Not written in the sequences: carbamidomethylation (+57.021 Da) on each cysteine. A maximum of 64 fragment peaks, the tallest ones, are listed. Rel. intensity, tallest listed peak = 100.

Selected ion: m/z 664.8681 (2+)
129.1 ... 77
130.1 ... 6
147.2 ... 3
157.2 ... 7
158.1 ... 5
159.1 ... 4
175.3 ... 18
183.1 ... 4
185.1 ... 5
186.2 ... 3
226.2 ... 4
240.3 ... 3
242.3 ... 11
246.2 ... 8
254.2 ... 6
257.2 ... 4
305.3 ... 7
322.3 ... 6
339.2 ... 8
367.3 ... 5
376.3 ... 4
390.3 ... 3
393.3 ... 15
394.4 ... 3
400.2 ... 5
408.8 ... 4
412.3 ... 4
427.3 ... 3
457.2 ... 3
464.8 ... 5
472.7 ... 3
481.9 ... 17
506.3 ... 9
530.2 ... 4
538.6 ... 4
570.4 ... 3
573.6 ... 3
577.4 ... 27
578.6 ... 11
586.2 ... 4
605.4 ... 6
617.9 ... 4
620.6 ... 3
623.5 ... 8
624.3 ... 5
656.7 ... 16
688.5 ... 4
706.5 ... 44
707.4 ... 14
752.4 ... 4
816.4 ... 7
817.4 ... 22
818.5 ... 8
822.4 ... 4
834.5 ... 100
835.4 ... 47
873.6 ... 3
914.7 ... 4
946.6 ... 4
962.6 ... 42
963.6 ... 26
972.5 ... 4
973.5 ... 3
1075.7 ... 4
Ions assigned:
ion	m/z
y1-H2O	157.2
y1	175.3
b2	183.1
a3	226.2
b3	254.2
y2-NH3	305.3
y2	322.3
a4	339.2
b4	367.3
y3-NH3	376.3
y3	393.3
y3 iso1	394.4
y8²⁺	481.9
y4	506.3
y5	577.4
y5 iso1	578.6
b6-H2O	605.4
b6	623.5
y6-H2O	688.5
y6	706.5
y6 iso1	707.4
b7	752.4
y7-H2O	816.4
y7-NH3	817.4
y7-NH3 iso1	818.5
y7	834.5
y7 iso1	835.4
y8	962.6
y8 iso1	963.6
y9	1075.7
Suggested sequence: (-17.03)-QAALKQEALAFR
Estimated confidence: high
Mods: cyclisation to pyroglutamate on the N-terminus; Elemental formula: C60H97N17O17; Monoisotopic mass: 1327.7248 Da; Explained intensity: 68%; Backbone bonds with an ion: 10 of 11; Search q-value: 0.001; Neutral mass: 1327.722 Da; Order not shown by the fragments: Q1-A2

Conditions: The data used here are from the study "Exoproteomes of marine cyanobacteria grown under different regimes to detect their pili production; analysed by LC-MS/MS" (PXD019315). Species: Synechococcus sp. Experimental condition: strain: WH7803; genotype: wild type; medium: ASW medium. Digestion: trypsin. Setup: Orbitrap Fusion, HCD. Low-resolution MS/MS; allow 0.5 m/z on fragment masses.